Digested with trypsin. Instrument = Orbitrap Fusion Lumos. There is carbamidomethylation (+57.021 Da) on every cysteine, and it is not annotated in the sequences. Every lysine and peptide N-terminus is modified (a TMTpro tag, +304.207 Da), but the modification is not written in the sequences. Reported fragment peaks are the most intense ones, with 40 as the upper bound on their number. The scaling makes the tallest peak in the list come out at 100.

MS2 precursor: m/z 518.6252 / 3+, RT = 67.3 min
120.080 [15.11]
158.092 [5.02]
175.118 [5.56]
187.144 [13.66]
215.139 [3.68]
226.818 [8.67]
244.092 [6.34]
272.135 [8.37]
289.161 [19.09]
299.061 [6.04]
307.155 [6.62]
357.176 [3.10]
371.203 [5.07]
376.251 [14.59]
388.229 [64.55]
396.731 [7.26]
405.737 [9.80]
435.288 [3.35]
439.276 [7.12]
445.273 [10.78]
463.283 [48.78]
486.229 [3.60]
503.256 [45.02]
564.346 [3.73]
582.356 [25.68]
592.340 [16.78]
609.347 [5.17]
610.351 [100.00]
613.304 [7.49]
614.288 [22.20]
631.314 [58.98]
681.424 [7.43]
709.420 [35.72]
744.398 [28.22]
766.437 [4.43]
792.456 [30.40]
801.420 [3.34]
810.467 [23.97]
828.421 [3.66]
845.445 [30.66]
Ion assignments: 120.080 immonium F; 158.092 y1-17; 175.118 y1; 187.144 internal-TL-28; 215.139 internal-TL; 244.092 internal-QD; 272.135 y3-17; 289.161 y3; 307.155 y6-18^2; 357.176 internal-LQD; 371.203 y4-17; 376.251 b1; 388.229 y4; 435.288 a2; 445.273 b2-18; 463.283 b2; 486.229 y5-17; 503.256 y5; 582.356 a3; 592.340 b3-18; 610.351 b3; 613.304 y6-18; 614.288 y6-17; 631.314 y6; 681.424 a4; 709.420 b4; 744.398 y7; 792.456 b5-18; 810.467 b5; 828.421 y8-17; 845.445 y8
Plausible peptides:
- ASFVTLQDVGGR [secure, 99%]
Mods: only the fixed ones | Formula: C62[13C]7H113N17[15N]2O21 | Precursor error: +0.2 ppm | Intensity explained: 92% | Bond coverage: 10 of 11 | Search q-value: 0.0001 | Measured neutral mass: 1552.854 Da | Stretches of unproven order: none